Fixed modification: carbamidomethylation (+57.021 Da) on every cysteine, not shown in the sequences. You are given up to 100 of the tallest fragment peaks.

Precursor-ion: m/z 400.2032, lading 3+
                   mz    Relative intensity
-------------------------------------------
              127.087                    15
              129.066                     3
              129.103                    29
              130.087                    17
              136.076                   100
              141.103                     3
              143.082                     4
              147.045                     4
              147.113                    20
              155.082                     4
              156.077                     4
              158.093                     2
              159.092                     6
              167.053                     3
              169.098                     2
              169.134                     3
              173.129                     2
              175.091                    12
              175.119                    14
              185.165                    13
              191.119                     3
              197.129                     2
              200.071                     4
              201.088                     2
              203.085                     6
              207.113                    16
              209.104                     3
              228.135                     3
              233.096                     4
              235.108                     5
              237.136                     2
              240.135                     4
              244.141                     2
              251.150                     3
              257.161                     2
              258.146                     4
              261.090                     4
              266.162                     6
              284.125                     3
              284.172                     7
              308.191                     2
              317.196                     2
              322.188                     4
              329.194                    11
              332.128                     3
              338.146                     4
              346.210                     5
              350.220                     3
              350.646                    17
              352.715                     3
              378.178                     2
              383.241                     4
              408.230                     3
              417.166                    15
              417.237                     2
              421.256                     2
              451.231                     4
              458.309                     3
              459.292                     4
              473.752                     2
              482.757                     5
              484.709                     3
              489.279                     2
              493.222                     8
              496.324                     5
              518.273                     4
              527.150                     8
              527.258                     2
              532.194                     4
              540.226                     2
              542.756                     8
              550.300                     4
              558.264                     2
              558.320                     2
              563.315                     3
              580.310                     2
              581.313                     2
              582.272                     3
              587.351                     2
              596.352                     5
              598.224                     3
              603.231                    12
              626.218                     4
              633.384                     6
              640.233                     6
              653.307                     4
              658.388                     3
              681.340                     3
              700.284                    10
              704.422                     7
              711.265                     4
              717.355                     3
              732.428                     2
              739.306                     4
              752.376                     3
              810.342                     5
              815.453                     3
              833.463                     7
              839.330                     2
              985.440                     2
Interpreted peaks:
147.113,y1
284.172,y2
383.241,y3
496.324,y4
633.384,y5
317.196,y5++
704.422,y6
352.715,y6++
833.463,y7
417.237,y7++
482.757,y8++
518.273,y9++
235.108,b2
129.103,y1-H2O
130.087,y1-NH3
266.162,y2-H2O
815.453,y7-H2O
408.230,y7-H2O++
473.752,y8-H2O++
207.113,a2
322.188,internal-AHL
332.128,internal-AME
338.146,internal-EAH
350.220,internal-HLV
421.256,internal-AHLV
451.231,internal-EAHL
136.076,imm Y
Candidate: YAMEAHLVHK
Estimated probability: 90%
Chemical formula: C54H83N15O14S; Calculated mass: 1197.5965 Da; Precursor error: -7.2 ppm; Backbone bonds with an ion: 9 of 9; Taxon: Chlamydomonas reinhardtii; Precursor neutral mass: 1197.588 Da; Order not shown by the fragments: none

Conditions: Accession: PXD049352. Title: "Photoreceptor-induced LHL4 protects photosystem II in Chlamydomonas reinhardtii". In terms of species, the sample is from Chlamydomonas reinhardtii. The sample was digested using trypsin. The peptides were measured on Orbitrap Exploris 480.